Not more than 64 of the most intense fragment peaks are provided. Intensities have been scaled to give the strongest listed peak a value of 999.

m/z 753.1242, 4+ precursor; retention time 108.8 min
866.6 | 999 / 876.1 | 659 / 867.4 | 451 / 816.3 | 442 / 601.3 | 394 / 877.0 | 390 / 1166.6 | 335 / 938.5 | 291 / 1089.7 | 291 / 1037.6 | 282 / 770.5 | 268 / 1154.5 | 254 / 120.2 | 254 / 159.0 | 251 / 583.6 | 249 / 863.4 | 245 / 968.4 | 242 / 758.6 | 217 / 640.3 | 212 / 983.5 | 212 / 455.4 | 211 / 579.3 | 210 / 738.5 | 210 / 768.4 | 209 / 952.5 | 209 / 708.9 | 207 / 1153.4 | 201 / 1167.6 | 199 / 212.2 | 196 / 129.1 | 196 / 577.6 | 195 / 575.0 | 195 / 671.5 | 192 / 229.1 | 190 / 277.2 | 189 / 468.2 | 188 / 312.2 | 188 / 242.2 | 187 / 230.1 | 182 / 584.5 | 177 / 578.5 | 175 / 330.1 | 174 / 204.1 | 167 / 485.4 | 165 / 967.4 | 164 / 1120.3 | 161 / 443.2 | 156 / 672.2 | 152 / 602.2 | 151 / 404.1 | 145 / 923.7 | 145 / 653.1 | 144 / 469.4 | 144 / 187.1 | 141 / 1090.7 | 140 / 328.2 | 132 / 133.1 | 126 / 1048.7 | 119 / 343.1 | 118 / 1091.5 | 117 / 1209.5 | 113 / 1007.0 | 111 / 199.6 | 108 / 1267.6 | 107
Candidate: LDTLLDNLFVDPNTGDIWTGAHPNGWK
How sure: 45%
Alternatives: LDTLLDNLFVDPNTGDLWTGAHPNGWK - 45%
I/L variants: identical fragment masses.
Ion assignments (top candidate):
866.6 y8
876.1 y16^2
867.4 y8+i
601.3 y5
770.5 y14^2
120.2 imm(F)
159.0 imm(W)
738.5 y6
768.4 b7-NH3
129.1 y1-H2O
577.6 y10^2
671.5 b6
229.1 b2
312.2 b3-H2O
330.1 b3
967.4 y9
443.2 b4
602.2 y5+i

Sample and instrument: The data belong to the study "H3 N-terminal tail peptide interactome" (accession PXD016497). Organism: Xenopus laevis. Recorded for this sample: material: egg extract; extract: biotinylated H3.3 N-terminal tail peptide pull-down, streptavidin beads. The proteins were cleaved with trypsin. These are HCD spectra acquired on Orbitrap Fusion. Fragment tolerance: 0.5 m/z.